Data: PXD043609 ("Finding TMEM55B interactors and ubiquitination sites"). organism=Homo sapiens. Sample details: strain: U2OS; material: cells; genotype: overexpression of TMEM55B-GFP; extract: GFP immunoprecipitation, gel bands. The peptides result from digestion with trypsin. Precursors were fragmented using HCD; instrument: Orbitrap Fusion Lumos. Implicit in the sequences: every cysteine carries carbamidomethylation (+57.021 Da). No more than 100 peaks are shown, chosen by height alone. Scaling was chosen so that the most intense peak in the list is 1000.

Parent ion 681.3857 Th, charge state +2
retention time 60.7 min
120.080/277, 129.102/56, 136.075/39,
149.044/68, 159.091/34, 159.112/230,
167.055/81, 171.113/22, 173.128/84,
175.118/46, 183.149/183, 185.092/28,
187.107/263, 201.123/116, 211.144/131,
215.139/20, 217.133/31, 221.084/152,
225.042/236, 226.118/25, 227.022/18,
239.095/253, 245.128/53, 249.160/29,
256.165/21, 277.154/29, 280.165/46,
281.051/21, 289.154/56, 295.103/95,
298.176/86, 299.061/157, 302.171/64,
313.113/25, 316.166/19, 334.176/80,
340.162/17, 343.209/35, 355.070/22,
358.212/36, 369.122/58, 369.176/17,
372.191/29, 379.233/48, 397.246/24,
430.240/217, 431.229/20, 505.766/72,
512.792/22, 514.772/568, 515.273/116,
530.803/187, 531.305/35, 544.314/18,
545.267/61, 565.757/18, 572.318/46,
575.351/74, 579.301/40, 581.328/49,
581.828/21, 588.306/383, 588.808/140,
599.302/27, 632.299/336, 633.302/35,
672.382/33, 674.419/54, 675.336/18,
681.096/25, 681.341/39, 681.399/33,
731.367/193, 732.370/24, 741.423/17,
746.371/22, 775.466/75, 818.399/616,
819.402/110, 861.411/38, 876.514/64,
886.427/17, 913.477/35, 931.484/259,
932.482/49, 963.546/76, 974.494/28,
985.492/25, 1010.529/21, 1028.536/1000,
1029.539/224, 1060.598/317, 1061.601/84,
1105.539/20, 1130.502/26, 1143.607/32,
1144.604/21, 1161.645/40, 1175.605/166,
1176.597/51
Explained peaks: 175.118 = y1, 575.351 = y5, 674.419 = y6, 775.466 = y7, 876.514 = y8, 963.546 = y9, 1060.598 = y10, 530.803 = y10²⁺, 1161.645 = y11, 581.328 = y11²⁺, 201.123 = b2, 302.171 = b3, 379.233 = y7-H2O²⁺, 572.318 = y11-H2O²⁺, 173.128 = a2, 672.382 = prec-H2O²⁺, 531.305 = y10²⁺+i, 581.828 = y11²⁺+i, 1061.601 = y10+i
Putative peptide: SLTPSTTVSSILR
Estimated probability: 0.99
Modifications: none | Elemental formula: C58H104N16O21 | Monoisotopic mass: 1360.7562 Da | Explained intensity: 15% | Bonds covered: 8 of 12 | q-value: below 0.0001 | From protein: Disks large homolog 5 (DLG5, Q8TDM6) | Protein positions: 1181-1193 | Species: Homo sapiens | Residues whose order the peaks leave open: S1-L2, S9-L12